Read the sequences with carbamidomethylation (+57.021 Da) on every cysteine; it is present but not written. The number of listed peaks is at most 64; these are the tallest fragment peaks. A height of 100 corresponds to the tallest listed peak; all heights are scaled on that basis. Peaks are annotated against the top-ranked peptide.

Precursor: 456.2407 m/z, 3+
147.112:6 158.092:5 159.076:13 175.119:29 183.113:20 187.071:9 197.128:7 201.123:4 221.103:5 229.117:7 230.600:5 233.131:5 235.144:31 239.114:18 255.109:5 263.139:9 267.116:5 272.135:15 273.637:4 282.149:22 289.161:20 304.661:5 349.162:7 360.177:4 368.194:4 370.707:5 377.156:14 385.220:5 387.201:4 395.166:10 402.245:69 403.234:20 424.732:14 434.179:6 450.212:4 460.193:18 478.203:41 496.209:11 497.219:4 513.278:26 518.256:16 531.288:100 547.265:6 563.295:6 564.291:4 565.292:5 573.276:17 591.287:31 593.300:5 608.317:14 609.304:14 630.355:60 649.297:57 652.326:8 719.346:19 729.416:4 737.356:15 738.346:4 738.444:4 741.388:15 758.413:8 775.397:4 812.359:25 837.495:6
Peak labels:
ion	m/z
y1 +R	175.119
y2 +N	289.161
y3 +L	402.245
y4 +E	531.288
y5 +V	630.355
y6 +Q	758.413
b3 +EQH	395.166
b4 +T	496.209
b5 +L	609.304
b6 +Q	737.356
y1-NH3	158.092
y2-NH3	272.135
y3-NH3	385.220
y4-H2O	513.278
y6-NH3	741.388
y6-H2O²⁺	370.707
b3-H2O	377.156
b4-H2O	478.203
b5-H2O	591.287
b6-H2O	719.346
b6-H2O²⁺	360.177
int. VE-CO	201.123
int. HT-H2O	221.103
int. VE	229.117
int. HT	239.114
Proposed peptides:
- EQHTLQVELNR - secure
Modified residues: none
Elemental formula: C57H95N19O20
Calculated mass: 1365.7001 Da
Intensity explained: 57%
Bond coverage: 8 of 10

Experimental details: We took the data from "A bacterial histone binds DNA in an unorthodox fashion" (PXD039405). Sample details: organism: Bdellovibrio bacteriovorus; material: cells; extract: whole cell extract; method: Q Exactive, HCD, 120 min gradient. Proteins were digested with trypsin. Fragmentation: HCD.